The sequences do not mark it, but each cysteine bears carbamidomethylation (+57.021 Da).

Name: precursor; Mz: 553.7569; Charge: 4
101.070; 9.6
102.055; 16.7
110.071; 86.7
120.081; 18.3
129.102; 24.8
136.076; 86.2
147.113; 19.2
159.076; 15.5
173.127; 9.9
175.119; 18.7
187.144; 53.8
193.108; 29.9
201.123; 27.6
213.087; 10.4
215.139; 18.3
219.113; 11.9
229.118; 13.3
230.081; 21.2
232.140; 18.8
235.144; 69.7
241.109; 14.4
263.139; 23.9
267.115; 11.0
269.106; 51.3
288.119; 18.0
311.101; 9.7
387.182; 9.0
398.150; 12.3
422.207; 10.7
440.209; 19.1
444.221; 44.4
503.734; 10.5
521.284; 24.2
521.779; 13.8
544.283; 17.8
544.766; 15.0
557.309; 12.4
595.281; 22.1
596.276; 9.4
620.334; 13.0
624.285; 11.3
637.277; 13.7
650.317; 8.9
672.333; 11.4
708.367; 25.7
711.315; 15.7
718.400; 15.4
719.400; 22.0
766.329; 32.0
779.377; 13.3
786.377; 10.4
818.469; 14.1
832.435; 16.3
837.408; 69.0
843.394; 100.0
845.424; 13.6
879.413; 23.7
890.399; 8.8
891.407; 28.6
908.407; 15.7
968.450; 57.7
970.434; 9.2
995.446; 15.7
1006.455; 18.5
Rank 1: YM(ox)TIAVEKHEEGPSAMM(ox)QK (high)
Mods: oxidation on M2 and oxidation on M17
Calculated monoisotopic mass: 2211.0010 Da
Precursor mass error: -1.1 ppm
Cleavages seen: 5 of 18
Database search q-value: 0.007
Measured neutral mass: 2210.998 Da
Order taken from the database: Y1-A5, V6-P13, A15-M16, M17-Q18
Annotated peaks: imm Q = 101.070, imm E = 102.055, imm H = 110.071, y_1-H2O = 129.102, imm Y = 136.076, y_1 = 147.113, y_3 = 422.207, b_5 = 596.276, y_5 = 624.285, y_6 = 711.315

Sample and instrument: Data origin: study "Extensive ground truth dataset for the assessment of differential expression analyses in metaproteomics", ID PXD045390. Proteins were proteolysed with trypsin. MS instrument: Orbitrap Exploris 480 | fragmentation: HCD.